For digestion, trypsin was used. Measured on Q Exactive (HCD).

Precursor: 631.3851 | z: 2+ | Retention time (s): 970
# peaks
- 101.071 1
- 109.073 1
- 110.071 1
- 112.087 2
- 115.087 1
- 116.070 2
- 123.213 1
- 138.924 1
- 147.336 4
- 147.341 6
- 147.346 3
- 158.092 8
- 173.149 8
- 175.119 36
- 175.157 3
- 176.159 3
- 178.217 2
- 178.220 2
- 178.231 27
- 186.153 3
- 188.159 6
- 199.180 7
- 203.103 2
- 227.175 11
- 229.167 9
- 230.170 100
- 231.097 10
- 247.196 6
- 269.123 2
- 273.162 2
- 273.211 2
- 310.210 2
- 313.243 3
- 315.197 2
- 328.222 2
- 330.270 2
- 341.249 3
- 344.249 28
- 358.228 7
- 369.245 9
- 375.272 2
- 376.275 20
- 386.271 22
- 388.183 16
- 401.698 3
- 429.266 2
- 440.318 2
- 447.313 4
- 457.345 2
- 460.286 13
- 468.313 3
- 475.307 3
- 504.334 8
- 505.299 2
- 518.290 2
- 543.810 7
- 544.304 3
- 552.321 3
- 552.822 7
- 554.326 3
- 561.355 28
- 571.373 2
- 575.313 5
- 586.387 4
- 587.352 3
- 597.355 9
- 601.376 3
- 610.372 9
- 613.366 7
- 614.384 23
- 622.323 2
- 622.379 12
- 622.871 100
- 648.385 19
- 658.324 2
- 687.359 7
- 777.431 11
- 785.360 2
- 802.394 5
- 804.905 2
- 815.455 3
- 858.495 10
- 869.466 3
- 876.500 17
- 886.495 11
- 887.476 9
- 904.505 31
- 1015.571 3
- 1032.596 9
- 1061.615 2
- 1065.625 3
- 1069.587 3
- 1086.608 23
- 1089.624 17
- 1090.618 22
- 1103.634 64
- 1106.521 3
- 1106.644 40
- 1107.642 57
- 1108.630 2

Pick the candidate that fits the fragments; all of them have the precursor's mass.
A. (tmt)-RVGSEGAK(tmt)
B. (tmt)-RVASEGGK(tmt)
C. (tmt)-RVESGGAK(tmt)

C, (tmt)-RVESGGAK(tmt).

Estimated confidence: almost certain, 99%
Ions assigned: 376.275 = y1 | 447.313 = y2 | 504.334 = y3 | 561.355 = y4 | 648.385 = y5 | 777.431 = y6 | 876.500 = y7 | 386.271 = b1 | 614.384 = b3 | 815.455 = b6 | 886.495 = b7 | 858.495 = y7-H2O | 468.313 = b2-NH3 | 597.355 = b3-NH3 | 869.466 = b7-NH3 | 457.345 = a2 | 586.387 = a3 | 622.379 = parent-H2O(2+) | 622.871 = parent-NH3(2+) | 112.087 = immonium R-NH3 | 230.170 = tag ion